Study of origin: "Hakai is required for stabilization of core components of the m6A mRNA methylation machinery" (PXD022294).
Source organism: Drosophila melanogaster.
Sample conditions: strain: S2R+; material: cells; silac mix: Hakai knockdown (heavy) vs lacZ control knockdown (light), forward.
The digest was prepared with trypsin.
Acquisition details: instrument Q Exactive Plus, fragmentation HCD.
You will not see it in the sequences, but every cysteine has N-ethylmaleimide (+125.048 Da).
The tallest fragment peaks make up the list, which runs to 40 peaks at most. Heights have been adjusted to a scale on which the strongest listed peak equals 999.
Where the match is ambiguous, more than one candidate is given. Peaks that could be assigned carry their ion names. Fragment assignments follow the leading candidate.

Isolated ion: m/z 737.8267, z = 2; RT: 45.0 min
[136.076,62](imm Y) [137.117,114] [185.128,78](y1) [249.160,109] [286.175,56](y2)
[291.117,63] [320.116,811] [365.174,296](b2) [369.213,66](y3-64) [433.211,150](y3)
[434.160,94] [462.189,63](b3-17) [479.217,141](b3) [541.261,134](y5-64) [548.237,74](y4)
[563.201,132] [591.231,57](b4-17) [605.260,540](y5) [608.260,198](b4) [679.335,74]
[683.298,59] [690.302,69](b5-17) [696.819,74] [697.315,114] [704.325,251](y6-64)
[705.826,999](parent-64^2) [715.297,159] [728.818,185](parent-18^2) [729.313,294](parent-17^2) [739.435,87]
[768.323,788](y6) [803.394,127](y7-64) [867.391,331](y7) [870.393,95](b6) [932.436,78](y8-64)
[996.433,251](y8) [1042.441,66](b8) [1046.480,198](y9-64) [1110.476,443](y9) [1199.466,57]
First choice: CK[Label:13C(6)15N(2)]NEVYGDM[Oxidation]TR[Label:13C(6)15N(4)]
Confidence in the match: very high
PTMs: a heavy SILAC label on K2, oxidation on M9 and a heavy SILAC label on R11 | Molecular formula: C47[13C]12H93N11[15N]6O22S2 | Precursor error: +2.8 ppm | Intensity explained: 76% | Bond coverage: 9 of 10 | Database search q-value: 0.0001 | From protein: Replication protein A 70 kDa DNA-binding subunit (RPA1, Q24492) | Organism: Drosophila melanogaster | Precursor neutral mass: 1473.639 Da | Residues whose order the peaks leave open: C1-K2